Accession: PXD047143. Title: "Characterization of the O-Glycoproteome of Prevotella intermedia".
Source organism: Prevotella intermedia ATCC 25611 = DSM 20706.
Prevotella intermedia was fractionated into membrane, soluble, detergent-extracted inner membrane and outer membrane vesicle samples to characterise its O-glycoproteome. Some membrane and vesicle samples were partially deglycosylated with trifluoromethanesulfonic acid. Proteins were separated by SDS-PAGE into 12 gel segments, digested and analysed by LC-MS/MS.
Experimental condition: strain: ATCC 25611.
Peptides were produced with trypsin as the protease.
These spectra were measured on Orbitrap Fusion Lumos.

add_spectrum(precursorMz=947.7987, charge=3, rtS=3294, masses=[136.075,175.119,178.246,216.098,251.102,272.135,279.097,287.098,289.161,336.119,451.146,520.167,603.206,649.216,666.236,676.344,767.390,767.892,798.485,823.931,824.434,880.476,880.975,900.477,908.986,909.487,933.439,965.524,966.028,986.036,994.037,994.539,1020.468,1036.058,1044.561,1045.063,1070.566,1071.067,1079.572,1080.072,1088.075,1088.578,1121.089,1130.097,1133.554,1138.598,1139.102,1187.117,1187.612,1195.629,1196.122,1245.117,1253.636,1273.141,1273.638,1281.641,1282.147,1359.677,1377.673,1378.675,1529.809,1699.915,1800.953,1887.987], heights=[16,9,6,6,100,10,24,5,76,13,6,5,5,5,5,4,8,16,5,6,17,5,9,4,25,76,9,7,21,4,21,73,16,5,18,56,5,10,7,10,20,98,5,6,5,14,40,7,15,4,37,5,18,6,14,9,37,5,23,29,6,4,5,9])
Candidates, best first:
  DYGDDTSTGLGLLRPFLSGSNALSDNR [0.90]
Monoisotopic mass: 2840.3577 Da
Explained intensity: 56%
Neutral mass: 2840.374 Da
Specificity: one end was not made by the enzyme
Stretches of unproven order: D1-Y2, P15-F16, G19-D25
Fragment assignments:
251.102  a2
289.161  y2
1196.122  y23++
1282.147  y25++
1378.675  y13 13C
908.986  y17++
279.097  b2
1377.673  y13
994.037  y19++
1088.075  y21++
1044.561  y20++
1253.636  y24++
136.075  Imm-Y
1020.468  y10
1187.612  y23-H2O++ 13C
1138.598  y22++
1273.638  y25-H2O++ 13C
336.119  b3
1080.072  y21-NH3++ 13C
272.135  y2-NH3
175.119  y1
880.975  y16++ 13C
933.439  y9
767.390  y14++
1187.117  y23-H2O++
965.524  y18++
1079.572  y21-NH3++
1130.097  y22-NH3++
451.146  b4
1273.141  y25-H2O++
823.931  y15++
1133.554  y11
1036.058  y20-NH3++
880.476  y16++
1245.117  y24-NH3++
900.477  y17-NH3++